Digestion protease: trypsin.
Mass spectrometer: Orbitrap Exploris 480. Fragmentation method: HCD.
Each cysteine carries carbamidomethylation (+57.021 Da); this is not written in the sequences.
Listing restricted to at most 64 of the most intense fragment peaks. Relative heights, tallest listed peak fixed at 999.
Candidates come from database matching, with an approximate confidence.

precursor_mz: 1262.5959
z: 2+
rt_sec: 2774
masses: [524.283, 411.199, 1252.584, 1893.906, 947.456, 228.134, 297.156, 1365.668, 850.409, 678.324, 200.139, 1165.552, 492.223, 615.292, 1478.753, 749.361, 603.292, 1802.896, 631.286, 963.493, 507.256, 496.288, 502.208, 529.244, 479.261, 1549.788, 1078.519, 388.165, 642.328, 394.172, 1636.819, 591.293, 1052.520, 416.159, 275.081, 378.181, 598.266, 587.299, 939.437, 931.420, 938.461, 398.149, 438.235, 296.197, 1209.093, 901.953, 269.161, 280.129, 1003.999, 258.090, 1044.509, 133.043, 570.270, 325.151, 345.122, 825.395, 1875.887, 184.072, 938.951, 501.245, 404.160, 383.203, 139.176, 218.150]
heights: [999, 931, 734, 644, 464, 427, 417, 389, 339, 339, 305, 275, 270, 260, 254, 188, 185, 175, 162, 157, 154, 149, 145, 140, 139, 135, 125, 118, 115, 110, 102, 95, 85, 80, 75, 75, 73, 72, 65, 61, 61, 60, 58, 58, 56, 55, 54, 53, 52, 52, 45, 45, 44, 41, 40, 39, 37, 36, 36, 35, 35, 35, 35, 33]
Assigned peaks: nothing assigned
Call: unidentified
Measured neutral mass: 2523.177 Da